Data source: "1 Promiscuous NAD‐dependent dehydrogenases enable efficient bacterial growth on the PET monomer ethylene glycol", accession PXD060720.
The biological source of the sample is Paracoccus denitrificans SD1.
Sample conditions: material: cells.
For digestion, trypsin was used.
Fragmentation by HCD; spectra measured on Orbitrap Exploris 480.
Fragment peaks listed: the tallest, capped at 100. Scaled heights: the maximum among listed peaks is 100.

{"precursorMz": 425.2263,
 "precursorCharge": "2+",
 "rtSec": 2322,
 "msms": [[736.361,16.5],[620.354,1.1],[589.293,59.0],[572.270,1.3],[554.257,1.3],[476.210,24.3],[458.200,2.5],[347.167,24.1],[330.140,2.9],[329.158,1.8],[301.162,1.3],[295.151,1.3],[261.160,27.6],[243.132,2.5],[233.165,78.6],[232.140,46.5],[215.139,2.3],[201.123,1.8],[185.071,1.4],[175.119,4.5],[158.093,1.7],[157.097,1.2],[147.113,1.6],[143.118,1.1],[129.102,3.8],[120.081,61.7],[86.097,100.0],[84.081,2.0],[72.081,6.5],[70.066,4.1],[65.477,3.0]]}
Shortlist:
1) LFLEDGR (0.99)
Monoisotopic mass: 848.4392 Da
Share of listed intensity explained: 94%
Backbone bonds with an ion: 6 of 6
Precursor neutral mass: 848.438 Da
Stretches of unproven order: none
Labelled peaks: {"86.097": "imm(L/I)", "120.081": "imm(F)", "158.093": "y1-NH3", "175.119": "y1", "215.139": "int LE-CO", "232.140": "y2", "233.165": "a2", "243.132": "int LE", "261.160": "b2", "295.151": "y5(2+)", "329.158": "y3-H2O", "330.140": "y3-NH3", "347.167": "y3", "458.200": "y4-H2O", "476.210": "y4", "572.270": "y5-NH3", "589.293": "y5", "736.361": "y6"}